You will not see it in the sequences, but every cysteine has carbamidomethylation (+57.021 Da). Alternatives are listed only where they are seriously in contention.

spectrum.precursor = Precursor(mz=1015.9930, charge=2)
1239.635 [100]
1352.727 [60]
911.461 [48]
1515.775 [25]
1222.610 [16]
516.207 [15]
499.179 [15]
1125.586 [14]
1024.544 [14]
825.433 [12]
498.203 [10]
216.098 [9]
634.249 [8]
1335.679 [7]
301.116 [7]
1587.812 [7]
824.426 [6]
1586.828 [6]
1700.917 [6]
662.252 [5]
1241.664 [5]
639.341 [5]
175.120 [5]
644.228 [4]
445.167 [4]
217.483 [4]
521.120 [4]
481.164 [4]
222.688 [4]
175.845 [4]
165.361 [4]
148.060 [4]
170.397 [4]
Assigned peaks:
ion	m/z
y1 +R	175.12
y5	639.34
y7 +GQ	824.43
y8 +S	911.46
y9 +L	1024.54
y10 +T	1125.59
y11 +N	1239.64
y12 +I	1352.73
y13 +Y	1515.78
y14 +A	1586.83
b2 +TN	216.10
b4 +DN	445.17
b5 +A	516.21
y11-17	1222.61
y12-17	1335.68
b5-18	498.20
b5-17	499.18
b6-17	662.25
int(DNA)	301.12
Top hit: TNDNAYINTLSGQTSYLR - very strong, 99%
Precursor mass error: +0.5 ppm; Intensity explained: 84%; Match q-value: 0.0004; Measured neutral mass: 2029.971 Da; Order not fixed by the main ion series: T1-N2, D3-N4, G12-Q13, T14-L17

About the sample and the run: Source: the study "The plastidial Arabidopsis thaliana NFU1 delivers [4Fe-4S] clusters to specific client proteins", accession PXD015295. The sample is from Arabidopsis thaliana. Recorded for this sample: material: seedlings; time: 14 days; extract: anti-GFP co-immunoprecipitate. Enzyme: trypsin. Run on Q Exactive. Fragment peaks have been charge-reduced to 1+ wherever their charge could be determined.